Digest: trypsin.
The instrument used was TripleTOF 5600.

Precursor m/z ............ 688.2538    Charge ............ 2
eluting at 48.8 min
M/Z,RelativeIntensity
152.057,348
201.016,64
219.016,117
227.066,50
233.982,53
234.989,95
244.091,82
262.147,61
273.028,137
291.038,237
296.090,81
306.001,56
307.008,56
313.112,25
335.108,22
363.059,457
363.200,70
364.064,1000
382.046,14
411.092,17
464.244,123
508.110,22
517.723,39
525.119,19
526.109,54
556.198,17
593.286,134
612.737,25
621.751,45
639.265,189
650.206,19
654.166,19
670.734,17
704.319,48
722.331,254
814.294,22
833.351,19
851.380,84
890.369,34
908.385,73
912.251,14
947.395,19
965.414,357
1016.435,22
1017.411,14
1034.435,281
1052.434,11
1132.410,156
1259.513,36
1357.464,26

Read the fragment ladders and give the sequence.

The precursor m/z of 688.2538 at charge 2+ translates to a neutral mass of 1374.493 Da.

y ions read from the C-terminal end; the starting point is water plus a proton (19.018):
y2 262.147: +243.129 = possibly D + K, or R + S (order not shown)
y3 363.200: +101.053 = T
y4 464.244: +101.044 = T
y5 593.286: +129.042 = E
y6 722.331: +129.045 = E
y7 851.380: +129.049 = E
y8 908.385: +57.005 = G
y9 965.414: +57.029 = G
y10 1132.410: +166.996 = S(+79.97)
What is left from the last y ion to MH+: 243.09 = possibly D + Q, or E + N, or G + W (order not shown)

With a proton (1.007) as the starting point, the b ladder from the N-terminus reads:
b2 244.091: +243.084 = possibly D + Q, or E + N, or G + W (order not shown)
b3 411.092: +167.001 = S(+79.97)
b 654.166: +243.074 = possibly D + Q, or E + N (order not shown)
b 912.251: +258.085 = tentatively E + E

Result: [243.084 Da]S(ph)GGEEETT[243.129 Da], incomplete where a mass is shown.

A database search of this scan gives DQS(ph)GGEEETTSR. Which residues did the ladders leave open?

- DQ: calculated 243.086, observed 243.084
- SR: calculated 243.133, observed 243.129
Calculated mass 1374.494 Da; observed 1374.493 Da.

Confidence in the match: 99%
Fragment annotation: b2-NH3 at 227.066, b2 at 244.091, y2 at 262.147, b3-H3PO4 at 313.112, y3 at 363.200, b3 at 411.092, y4 at 464.244, b5-NH3 at 508.110, y10-H3PO4++ at 517.723, b6-H3PO4 at 556.198, y5 at 593.286, prec-H3PO4++ at 639.265, b6 at 654.166, y6-H2O at 704.319, y6 at 722.331, b8-H3PO4 at 814.294, y7-H2O at 833.351, y7 at 851.380, y8-H2O at 890.369, y8 at 908.385, b8 at 912.251, y9-H2O at 947.395, y9 at 965.414, y10-H3PO4 at 1034.435, y10 at 1132.410